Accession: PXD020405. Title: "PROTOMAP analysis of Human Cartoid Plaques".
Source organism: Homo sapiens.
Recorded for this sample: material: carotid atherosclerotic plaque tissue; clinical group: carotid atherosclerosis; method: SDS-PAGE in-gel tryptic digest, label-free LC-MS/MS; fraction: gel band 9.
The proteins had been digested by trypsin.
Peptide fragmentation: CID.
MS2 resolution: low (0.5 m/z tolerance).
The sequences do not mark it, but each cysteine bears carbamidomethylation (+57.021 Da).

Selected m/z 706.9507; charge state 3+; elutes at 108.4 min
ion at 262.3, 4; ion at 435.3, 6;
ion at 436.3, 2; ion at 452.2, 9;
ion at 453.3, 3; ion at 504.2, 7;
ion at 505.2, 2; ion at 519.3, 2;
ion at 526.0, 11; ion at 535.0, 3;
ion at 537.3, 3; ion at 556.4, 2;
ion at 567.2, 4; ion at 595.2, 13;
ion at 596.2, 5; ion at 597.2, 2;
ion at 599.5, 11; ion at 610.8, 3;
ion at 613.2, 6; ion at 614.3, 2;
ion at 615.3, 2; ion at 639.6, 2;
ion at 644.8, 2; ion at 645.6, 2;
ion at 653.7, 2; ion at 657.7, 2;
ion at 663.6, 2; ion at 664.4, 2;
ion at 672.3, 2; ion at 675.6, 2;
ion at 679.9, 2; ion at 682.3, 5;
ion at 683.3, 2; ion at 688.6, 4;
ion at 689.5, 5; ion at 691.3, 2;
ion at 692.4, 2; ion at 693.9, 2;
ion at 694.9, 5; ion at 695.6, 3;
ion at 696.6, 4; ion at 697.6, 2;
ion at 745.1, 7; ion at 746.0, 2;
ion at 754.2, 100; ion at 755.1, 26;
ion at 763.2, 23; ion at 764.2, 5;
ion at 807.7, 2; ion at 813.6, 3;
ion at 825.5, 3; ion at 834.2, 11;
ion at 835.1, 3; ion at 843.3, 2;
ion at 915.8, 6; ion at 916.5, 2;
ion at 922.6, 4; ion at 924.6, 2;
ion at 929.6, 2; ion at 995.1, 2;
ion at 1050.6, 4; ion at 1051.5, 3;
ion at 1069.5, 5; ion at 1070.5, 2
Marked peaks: y4 at 537.3, y6 +LY at 813.6, y9 +PS[Dehydrated]A at 1050.6, y9(2+) at 526.0, y10(2+) +F at 599.5, y13(2+) +PPD at 754.2, y14(2+) +C at 834.2, y15(2+) +Y at 915.8, b4 at 613.2, b7 +PPD at 922.6, b8 +F at 1069.5, y4-18 at 519.3, b3-18 at 435.3, b4-18 at 595.2, b5-18 at 692.4, b3-18 iso1 at 436.3, b4-18 iso1 at 596.2, b4 iso1 at 614.3, b8 iso1 at 1070.5
Proposed peptide: ECYCPPDFPS[Dehydrated]ALYCDSR (60%); or ECYCPPDFPSALYCD[Dehydrated]SR (20%)
From protein: Prolargin (PRELP, P51888); Residues: 76-92